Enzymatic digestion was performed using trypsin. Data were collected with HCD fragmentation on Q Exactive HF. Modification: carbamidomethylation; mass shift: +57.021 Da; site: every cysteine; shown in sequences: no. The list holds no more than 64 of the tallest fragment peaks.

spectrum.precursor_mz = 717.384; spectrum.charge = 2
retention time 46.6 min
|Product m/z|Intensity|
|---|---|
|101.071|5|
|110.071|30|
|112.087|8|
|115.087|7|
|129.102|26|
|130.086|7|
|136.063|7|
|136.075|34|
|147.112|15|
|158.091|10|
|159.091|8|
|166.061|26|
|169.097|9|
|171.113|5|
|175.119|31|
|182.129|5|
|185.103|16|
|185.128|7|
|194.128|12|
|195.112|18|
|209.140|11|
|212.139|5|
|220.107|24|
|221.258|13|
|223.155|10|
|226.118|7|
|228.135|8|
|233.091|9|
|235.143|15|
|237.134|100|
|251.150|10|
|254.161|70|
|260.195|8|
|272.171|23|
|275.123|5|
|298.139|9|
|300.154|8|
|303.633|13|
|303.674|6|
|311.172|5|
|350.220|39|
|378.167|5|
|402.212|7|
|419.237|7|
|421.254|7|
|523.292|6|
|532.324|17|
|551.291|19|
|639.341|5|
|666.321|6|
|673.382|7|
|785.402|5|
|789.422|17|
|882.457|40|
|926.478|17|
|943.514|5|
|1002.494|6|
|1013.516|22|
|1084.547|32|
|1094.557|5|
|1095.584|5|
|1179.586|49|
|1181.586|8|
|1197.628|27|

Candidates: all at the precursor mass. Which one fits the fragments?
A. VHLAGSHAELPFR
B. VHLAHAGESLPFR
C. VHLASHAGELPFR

Choose C, VHLASHAGELPFR.

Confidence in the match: 0.99
Marked peaks:
y1: 175.12
y3: 419.24
y4: 532.32
y7: 789.42
y8: 926.48
y9: 1013.52
y10: 1084.55
y11: 1197.63
b2: 237.13
b3: 350.22
b4: 421.25
y1-NH3: 158.09
y3-NH3: 402.21
b11-H2O: 1094.56
a2: 209.14
internal-GEL: 300.15
immonium H: 110.07
immonium R-NH3: 112.09